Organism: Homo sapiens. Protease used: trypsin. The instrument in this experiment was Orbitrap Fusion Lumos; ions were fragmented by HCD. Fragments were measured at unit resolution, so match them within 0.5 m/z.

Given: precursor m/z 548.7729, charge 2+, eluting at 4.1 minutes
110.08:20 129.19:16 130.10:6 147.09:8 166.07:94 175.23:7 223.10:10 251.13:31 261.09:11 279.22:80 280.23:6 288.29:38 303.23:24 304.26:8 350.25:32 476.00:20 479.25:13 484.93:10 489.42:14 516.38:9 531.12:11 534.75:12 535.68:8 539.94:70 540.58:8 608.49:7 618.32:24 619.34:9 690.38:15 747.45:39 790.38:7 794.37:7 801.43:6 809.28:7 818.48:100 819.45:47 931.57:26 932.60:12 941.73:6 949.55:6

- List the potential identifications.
  * [Formyl]-HIAEEADRK (prob. 0.90)

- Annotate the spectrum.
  {"Imm-H": 110.08, "y1-H2O": 129.19, "y1": 147.09, "b1": 166.07, "a2": 251.13, "b2-H2O": 261.09, "b2": 279.22, "y2": 303.23, "b3": 350.25, "b8^2+": 476.00, "b4": 479.25, "y4": 489.42, "precursor-H2O^2+": 539.94, "b5": 608.49, "y5": 618.32, "y5 isotope": 619.34, "y6": 747.45, "b7": 794.37, "y7-NH3": 801.43, "y7": 818.48, "y7 isotope": 819.45, "y8": 931.57, "y8 isotope": 932.60}

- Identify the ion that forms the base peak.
  Identity of m/z 818.48: y7 - the last 7 residues (AEEADRK), charge 1+.

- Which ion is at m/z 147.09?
  The ion y1 accounts for m/z 147.09: the last residue (K), charge 1+.

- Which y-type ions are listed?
  y1, y2, y4, y5, y6, y7 and y8.